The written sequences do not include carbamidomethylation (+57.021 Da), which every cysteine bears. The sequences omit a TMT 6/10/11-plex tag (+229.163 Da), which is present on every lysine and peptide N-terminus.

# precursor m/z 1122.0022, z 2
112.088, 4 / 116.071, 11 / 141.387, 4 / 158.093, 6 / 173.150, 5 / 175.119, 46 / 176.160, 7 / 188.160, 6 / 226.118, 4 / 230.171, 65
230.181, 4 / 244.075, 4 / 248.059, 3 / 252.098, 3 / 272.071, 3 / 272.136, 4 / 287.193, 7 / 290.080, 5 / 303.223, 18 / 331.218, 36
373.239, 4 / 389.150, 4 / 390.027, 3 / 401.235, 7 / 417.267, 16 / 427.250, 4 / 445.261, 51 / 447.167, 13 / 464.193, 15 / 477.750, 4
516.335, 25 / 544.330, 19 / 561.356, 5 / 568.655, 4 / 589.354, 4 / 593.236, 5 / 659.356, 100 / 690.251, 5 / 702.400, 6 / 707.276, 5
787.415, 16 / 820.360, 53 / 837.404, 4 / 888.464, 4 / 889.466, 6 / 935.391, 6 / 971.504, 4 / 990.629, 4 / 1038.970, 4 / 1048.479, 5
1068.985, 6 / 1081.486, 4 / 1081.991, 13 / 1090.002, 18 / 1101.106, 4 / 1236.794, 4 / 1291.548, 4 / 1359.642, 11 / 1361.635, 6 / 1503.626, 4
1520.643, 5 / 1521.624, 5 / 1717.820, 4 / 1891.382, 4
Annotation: [(112.088, "imm R-NH3"), (158.093, "y1-NH3"), (175.119, "y1"), (230.171, "intact tag"), (272.071, "EC-H2O internal"), (290.080, "EC internal"), (303.223, "a1"), (331.218, "b1"), (389.150, "CLD internal"), (417.267, "a2"), (427.250, "b2-H2O"), (445.261, "b2"), (447.167, "y3-NH3"), (464.193, "y3"), (516.335, "a3"), (544.330, "b3"), (593.236, "y4"), (659.356, "b4"), (690.251, "y5-NH3"), (707.276, "y5"), (787.415, "b5"), (820.360, "y6"), (888.464, "b6"), (935.391, "y7"), (971.504, "b7-CH4SO"), (1048.479, "y8"), (1090.002, "p-CH4SO(2+)"), (1291.548, "y10-CH4SO"), (1359.642, "b10-CH4SO"), (1520.643, "y12-CH4SO")]
Candidate peptides: {"TNVDQTM(+15.99)CLDINECER": 0.99}
Modifications: oxidation on M7 | Monoisotopic mass: 2241.9867 Da | Precursor error: +1.4 ppm | Protein: Fibrillin-1 (Fbn1, Q61554) | Residues: 1884-1899 | Protein's organism: Mus musculus | Neutral mass: 2241.990 Da | Stretches of unproven order: M7-C8, C14-E15

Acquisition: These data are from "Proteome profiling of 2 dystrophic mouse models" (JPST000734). Sample: Mus musculus. Sample conditions: strain: C57BL/6 background; material: tibialis anterior muscle; health: mixed: healthy and Duchenne muscular dystrophy models; time: 80 weeks of age; multiplexed genotypes: wild type, mdx, mdx52 (3 mice each); fraction: IEF fraction 09. The proteins underwent trypsin digestion. Tandem mass spectra were obtained on Q Exactive by means of HCD fragmentation.